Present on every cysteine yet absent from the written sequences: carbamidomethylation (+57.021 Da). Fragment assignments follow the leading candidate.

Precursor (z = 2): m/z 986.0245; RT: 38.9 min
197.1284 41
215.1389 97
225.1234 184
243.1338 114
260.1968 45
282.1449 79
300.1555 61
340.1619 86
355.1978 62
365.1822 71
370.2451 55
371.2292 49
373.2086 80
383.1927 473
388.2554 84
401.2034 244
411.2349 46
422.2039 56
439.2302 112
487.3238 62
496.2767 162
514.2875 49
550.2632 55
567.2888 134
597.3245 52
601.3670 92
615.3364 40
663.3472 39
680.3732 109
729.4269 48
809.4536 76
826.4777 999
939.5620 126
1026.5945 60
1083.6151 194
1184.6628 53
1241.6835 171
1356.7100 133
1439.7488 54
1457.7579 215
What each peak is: 260.20 (y2 +IK), 388.26 (y3 +Q), 487.32 (y4 +V), 601.37 (y5 +N), 729.43 (y7 +GA), 826.48 (y8 +P), 939.56 (y9 +L), 1026.59 (y10 +S), 1083.62 (y11 +G), 1184.66 (y12 +T), 1241.68 (y13 +G), 1356.71 (y14 +D), 1457.76 (y15 +T), 243.13 (b2 +[Acetyl]-VT), 300.16 (b3 +G), 401.20 (b4 +T), 514.29 (b5 +I), 615.34 (b6 +T), 370.25 (y3-18), 371.23 (y3-17), 809.45 (y8-17), 1439.75 (y15-18), 225.12 (b2-18), 282.14 (b3-18), 383.19 (b4-18), 496.28 (b5-18), 597.32 (b6-18), 215.14 (a2), 373.21 (a4), 340.16 (internal-PGAN), 355.20 (internal-GSLP), 439.23 (internal-PGANV), 567.29 (internal-PGANVQ)
Suggested sequence: [Acetyl]-VTGTITDGTGSLPGANVQIK, 90%
Mass error: +1.2 ppm
Share of listed intensity explained: 92%
Backbone bonds with an ion: 16 of 19
Precursor neutral mass: 1970.034 Da

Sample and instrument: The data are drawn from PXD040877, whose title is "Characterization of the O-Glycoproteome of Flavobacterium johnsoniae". organism=Flavobacterium johnsoniae UW101. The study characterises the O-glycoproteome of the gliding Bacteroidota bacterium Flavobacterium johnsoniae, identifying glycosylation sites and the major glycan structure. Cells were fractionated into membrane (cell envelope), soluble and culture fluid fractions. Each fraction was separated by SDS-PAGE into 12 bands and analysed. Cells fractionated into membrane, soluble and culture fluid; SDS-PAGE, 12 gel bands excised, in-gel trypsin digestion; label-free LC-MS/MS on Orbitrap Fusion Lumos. Sample conditions: strain: UW101; extract: SDS-PAGE gel bands, trypsin digest. The proteins underwent trypsin digestion. The instrument was Orbitrap Fusion Lumos.